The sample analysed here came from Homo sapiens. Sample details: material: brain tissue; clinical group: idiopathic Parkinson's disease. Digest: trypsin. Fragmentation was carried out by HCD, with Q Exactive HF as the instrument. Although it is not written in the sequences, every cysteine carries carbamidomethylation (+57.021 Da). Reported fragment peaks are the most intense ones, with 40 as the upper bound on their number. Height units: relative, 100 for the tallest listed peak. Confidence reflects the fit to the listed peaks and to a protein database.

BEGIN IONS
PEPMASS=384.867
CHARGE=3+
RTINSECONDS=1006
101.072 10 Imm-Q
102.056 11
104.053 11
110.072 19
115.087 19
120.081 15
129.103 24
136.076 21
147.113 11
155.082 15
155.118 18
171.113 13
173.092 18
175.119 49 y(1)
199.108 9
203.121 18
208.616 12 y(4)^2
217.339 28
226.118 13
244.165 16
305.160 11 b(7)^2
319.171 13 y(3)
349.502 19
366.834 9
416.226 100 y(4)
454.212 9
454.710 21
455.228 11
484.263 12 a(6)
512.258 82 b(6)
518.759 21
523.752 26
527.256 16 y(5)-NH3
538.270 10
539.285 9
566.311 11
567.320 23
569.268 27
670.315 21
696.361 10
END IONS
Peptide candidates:
1. SRGPGGPQPGSR | confident
Modified residues: none; Chemical formula: C46H77N19O16; Monoisotopic mass: 1151.5796 Da; Backbone bonds with an ion: 5 of 11; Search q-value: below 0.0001; Taxon: Homo sapiens; Precursor neutral mass: 1151.579 Da